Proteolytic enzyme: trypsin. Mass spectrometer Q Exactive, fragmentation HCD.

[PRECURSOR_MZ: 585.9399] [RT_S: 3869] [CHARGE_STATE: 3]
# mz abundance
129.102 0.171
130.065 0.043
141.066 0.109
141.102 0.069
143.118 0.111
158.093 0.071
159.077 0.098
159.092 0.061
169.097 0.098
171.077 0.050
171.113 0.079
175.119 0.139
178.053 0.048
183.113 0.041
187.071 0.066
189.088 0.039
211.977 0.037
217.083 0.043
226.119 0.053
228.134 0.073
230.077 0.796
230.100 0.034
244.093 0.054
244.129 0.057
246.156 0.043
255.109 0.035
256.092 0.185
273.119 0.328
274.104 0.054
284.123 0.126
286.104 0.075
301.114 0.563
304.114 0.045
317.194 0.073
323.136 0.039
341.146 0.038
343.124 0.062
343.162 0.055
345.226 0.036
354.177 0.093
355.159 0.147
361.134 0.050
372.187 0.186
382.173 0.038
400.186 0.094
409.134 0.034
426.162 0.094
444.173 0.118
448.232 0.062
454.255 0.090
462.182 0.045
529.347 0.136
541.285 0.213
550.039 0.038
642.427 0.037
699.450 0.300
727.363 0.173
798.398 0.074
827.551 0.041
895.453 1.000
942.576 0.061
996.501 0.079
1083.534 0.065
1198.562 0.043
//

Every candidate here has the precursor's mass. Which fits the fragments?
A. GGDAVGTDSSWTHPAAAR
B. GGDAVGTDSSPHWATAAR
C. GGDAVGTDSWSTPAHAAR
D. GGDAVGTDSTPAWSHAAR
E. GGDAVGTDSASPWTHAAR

Pick D, GGDAVGTDSTPAWSHAAR.

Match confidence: confident
Fragment annotation:
175.119	y1
246.156	y2
317.194	y3
454.255	y4
541.285	y5
727.363	y6
798.398	y7
895.453	y8
448.232	y8++
996.501	y9
1083.534	y10
1198.562	y11
230.077	b3
301.114	b4
400.186	b5
158.093	y1-NH3
382.173	b5-H2O
273.119	a4
372.187	a5
141.066	internal-GT-H2O
141.102	internal-PA-CO
143.118	internal-AV-CO
159.077	internal-GT
169.097	internal-PA
171.077	internal-ST-H2O
171.113	internal-AV
187.071	internal-DA
189.088	internal-ST
217.083	internal-TD
228.134	internal-AVG
244.093	internal-GDA
256.092	internal-GTD-H2O
274.104	internal-GTD
286.104	internal-TDS-H2O
304.114	internal-TDS
343.162	internal-GDAV
361.134	internal-GTDS
159.092	imm(W)